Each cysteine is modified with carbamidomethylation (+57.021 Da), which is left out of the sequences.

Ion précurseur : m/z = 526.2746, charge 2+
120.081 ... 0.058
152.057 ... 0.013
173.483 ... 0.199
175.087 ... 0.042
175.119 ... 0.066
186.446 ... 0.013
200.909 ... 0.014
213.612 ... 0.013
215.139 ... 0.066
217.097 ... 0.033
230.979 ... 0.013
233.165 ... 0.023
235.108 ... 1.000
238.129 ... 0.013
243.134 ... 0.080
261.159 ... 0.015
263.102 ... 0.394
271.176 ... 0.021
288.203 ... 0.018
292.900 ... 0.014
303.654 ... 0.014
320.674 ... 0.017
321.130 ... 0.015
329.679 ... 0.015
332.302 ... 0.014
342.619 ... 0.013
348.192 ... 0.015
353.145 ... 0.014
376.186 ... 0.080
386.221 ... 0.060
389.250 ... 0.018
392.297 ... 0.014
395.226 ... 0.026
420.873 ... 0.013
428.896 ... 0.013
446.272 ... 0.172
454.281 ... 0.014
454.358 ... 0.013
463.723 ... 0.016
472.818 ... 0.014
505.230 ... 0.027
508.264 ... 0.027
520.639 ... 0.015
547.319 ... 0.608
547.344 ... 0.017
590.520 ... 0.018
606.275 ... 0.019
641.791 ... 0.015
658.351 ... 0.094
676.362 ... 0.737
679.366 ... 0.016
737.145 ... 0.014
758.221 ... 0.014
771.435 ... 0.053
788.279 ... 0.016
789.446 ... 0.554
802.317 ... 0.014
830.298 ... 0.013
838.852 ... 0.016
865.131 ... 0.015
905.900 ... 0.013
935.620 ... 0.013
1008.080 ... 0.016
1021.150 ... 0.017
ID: DFLETGTIR - 0.99
Calculated monoisotopic mass: 1050.5346 Da; Matched intensity: 84%; Backbone bonds with an ion: 7 of 8; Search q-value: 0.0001; Neutral mass: 1050.535 Da; Residues whose order the peaks leave open: D1-F2
Interpreted peaks: 175.119 (y1), 288.203 (y2), 389.250 (y3), 446.272 (y4), 547.319 (y5), 676.362 (y6), 789.446 (y7), 395.226 (y7++), 263.102 (b2), 376.186 (b3), 505.230 (b4), 606.275 (b5), 271.176 (y2-NH3), 658.351 (y6-H2O), 329.679 (y6-H2O++), 771.435 (y7-H2O), 386.221 (y7-H2O++), 235.108 (a2), 348.192 (a3), 215.139 (int TI), 233.165 (int FL-CO), 243.134 (int LE), 261.159 (int FL), 120.081 (immonium F)

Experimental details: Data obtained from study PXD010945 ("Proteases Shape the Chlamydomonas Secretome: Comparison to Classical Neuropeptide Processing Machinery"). The sample was prepared from Chlamydomonas reinhardtii. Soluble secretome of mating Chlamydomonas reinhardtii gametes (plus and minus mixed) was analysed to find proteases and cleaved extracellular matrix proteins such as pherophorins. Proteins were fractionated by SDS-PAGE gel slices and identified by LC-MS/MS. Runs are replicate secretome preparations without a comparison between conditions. Sample conditions: material: soluble secretome of mating gametes; extract: SDS-PAGE gel slice, tryptic digest. Digest: trypsin. Spectra from Orbitrap Fusion, fragmentation method HCD.